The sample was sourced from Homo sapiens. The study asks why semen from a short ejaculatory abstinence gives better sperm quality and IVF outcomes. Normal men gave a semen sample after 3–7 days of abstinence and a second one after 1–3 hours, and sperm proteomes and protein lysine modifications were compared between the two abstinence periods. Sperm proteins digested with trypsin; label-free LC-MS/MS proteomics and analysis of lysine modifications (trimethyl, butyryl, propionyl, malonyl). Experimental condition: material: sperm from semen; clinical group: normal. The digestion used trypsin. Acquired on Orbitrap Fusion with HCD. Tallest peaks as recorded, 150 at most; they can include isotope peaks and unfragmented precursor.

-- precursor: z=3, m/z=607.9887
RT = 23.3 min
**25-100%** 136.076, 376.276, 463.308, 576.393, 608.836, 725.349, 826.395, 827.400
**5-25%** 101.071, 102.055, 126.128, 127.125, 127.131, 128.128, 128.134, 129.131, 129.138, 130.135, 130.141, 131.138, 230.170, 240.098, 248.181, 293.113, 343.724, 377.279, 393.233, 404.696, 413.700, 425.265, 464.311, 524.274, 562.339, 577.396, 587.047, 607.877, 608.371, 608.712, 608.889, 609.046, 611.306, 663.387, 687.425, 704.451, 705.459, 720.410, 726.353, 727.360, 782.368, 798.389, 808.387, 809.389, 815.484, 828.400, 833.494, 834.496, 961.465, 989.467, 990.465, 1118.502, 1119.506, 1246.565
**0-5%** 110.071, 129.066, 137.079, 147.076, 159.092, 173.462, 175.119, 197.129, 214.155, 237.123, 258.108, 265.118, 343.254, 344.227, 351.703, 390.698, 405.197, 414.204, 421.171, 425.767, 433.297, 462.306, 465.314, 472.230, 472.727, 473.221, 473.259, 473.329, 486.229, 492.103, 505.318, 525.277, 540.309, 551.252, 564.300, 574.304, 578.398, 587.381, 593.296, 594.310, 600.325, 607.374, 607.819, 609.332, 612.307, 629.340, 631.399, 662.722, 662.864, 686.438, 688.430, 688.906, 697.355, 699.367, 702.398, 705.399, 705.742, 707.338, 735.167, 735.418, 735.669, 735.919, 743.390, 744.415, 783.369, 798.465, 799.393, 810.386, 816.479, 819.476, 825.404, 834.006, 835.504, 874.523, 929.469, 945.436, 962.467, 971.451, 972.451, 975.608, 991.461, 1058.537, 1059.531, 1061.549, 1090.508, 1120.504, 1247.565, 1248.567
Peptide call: (+229.16)-YMSNTYEQLSK(+229.16)
Assignment confidence: very high, 99%
Modifications: a TMT 6/10/11-plex tag on the N-terminus and a TMT 6/10/11-plex tag on K11; Formula: C75[13C]8H130N16[15N]2O25S; Error: +3.2 ppm; Matched intensity: 67%; From protein: Ubiquitin carboxyl-terminal hydrolase 4 (USP4, Q13107); Organism: Homo sapiens
Fragment assignments: 463.308 y2, 136.076 imm Y, 826.395 b5, 576.393 y3, 376.276 y1, 725.349 b4, 827.400 b5 isotope, 989.467 b6, 230.170 whole tag, 808.387 b5-H2O, 704.451 y4, 464.311 y2 isotope, 1118.502 b7, 833.494 y5, 129.131 tag reporter, 127.125 tag reporter, 130.141 tag reporter, 726.353 b4 isotope, 129.138 tag reporter, 127.131 tag reporter, 577.396 y3 isotope, 128.128 tag reporter, 126.128 tag reporter, 524.274 b2, 611.306 b3, 130.135 tag reporter, 128.134 tag reporter, 687.425 y4-NH3, 131.138 tag reporter, 240.098 EQ-H2O internal, 1119.506 b7 isotope, 990.465 b6 isotope, 828.400 b5 2nd isotope, 102.055 imm E, 809.389 b5-H2O isotope, 705.459 y4 isotope, 834.496 y5 isotope, 1246.565 b8, 815.484 y5-H2O, 293.113 YE internal, 961.465 a6, 393.233 b1, 343.724 y4-H2O++, 377.279 y1 isotope, 101.071 imm Q, 137.079 imm Y isotope, 258.108 EQ internal, 1247.565 b8 isotope, 1120.504 b7 2nd isotope, 265.118 TY internal, 525.277 b2 isotope, 971.451 b6-H2O, 465.314 y2 2nd isotope, 237.123 TY-CO internal, 688.430 y4-NH3 isotope, 612.307 b3 isotope, 697.355 a4, 991.461 b6 2nd isotope, 1090.508 a7, 810.386 b5-H2O 2nd isotope, 972.451 b6-H2O isotope, 835.504 y5 2nd isotope, 593.296 b3-H2O, 962.467 a6 isotope, 344.227 y4-H2O++ isotope, 1248.567 b8 2nd isotope, 421.171 YEQ internal, 707.338 b4-H2O, 686.438 y4-H2O, 578.398 y3 2nd isotope